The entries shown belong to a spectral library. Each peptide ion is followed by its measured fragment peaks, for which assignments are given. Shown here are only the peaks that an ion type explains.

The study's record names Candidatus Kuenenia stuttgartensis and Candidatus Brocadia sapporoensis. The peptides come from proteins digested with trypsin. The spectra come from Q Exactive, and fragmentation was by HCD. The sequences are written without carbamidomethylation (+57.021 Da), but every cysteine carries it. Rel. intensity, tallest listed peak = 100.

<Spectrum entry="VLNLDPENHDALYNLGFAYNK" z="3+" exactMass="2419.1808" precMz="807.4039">
<masses>185.166 213.161 699.348 261.158 327.204 424.222 495.260 933.453 926.480 313.152 276.136 343.163 1089.543 244.130 812.430 341.148</masses>
<heights>100 50 25 24 21 15 15 14 12 11 10 9 9 8 8 8</heights>
<ann>"a2" "b2" "y6" "y2" "b3" "y3" "y4" "y16(2+)" "y8" "y5-NH3(2+)" "int(GFA)" "int(NLD)" "y9" "y2-NH3" "y7" "int(PEN)"</ann>
</Spectrum>
Confidence: firm